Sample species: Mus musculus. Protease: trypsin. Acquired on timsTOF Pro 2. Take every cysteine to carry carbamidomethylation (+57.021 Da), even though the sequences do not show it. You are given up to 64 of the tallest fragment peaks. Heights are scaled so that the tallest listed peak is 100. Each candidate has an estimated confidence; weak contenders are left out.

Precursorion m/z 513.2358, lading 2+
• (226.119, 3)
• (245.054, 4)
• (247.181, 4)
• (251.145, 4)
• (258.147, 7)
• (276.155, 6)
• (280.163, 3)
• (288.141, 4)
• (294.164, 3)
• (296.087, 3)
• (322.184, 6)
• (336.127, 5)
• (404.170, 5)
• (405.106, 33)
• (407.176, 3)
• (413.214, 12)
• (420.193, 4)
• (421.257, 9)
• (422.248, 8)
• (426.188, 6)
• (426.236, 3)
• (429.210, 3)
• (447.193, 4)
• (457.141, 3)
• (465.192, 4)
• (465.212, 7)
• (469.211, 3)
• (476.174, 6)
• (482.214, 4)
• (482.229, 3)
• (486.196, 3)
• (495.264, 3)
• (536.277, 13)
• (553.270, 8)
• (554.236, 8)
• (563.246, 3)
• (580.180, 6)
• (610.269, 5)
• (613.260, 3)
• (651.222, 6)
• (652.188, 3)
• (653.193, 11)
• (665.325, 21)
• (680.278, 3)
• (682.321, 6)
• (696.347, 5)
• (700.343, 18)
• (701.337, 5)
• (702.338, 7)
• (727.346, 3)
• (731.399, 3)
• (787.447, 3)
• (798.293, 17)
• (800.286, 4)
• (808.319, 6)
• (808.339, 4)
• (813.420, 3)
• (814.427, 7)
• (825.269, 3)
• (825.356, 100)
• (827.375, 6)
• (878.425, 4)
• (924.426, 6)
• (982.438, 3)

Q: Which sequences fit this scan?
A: TVCEDVFR
Estimated confidence: firm, 99%

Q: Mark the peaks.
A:
m/z 322.184: y2 +FR
m/z 421.257: y3 +V
m/z 536.277: y4 +D
m/z 665.325: y5 +E
m/z 825.356: y6 +C
m/z 924.426: y7 +V
m/z 808.319: y6-NH3
m/z 404.170: y6-H2O²⁺
m/z 405.106: internal-CED

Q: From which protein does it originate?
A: Macrophage-expressed gene 1 protein (Mpeg1, A1L314), residues 444 to 451.

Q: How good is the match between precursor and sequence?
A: Calc. m/z 513.2397, error -7.5 ppm.

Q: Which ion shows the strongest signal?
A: Identity of m/z 825.356: y6 - the last 6 residues (CEDVFR), charge 1+.